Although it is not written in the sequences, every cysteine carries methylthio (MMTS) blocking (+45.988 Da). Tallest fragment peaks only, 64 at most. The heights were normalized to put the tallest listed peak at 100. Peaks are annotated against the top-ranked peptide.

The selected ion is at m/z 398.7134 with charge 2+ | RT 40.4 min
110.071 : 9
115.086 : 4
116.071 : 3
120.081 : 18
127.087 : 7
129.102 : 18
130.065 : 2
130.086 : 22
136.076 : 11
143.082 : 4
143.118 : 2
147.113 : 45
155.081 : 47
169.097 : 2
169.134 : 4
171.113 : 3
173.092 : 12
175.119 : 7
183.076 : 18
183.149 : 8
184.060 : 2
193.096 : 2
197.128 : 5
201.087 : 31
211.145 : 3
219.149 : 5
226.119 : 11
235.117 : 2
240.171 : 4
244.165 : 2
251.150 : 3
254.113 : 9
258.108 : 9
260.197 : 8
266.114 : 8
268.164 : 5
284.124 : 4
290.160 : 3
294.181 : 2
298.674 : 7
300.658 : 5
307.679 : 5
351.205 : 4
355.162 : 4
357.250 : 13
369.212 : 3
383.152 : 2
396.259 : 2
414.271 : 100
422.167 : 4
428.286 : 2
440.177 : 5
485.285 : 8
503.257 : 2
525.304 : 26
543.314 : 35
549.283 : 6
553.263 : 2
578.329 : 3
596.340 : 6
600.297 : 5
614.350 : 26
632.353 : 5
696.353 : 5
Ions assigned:
414.271	y4
155.081	a2
147.113	y1
543.314	y5
201.087	int AE
614.350	y6
525.304	y5-H2O
130.086	y1-NH3
183.076	b2
129.102	y1-H2O
357.250	y3
173.092	int AE-CO
226.119	a3
258.108	int AEG
254.113	b3
260.197	y2
183.149	int PL-CO
266.114	int EGP-H2O
298.674	y6-H2O^2
596.340	y6-H2O
268.164	int GPL
307.679	y6^2
440.177	b5
284.124	int EGP
143.082	int AA
115.086	int AA-CO
355.162	a4
422.167	b5-H2O
211.145	int PL
396.259	y4-H2O
383.152	b4
Assignment: [Gln->pyro-Glu]-QAAEGPLK (0.99)
Calculated mass: 795.4127 Da; Mass error: -0.5 ppm; Matched intensity: 77%; Residues whose order the peaks leave open: Q1-A2

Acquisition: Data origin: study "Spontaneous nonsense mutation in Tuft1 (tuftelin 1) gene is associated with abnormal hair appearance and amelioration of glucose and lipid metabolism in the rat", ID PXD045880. The sample was taken from Rattus norvegicus. Sample conditions: strain: BXH6 recombinant inbred; material: liver; genotype: wild type. Proteins were cut into peptides with trypsin. Recorded with HCD fragmentation (instrument: Orbitrap Exploris 480).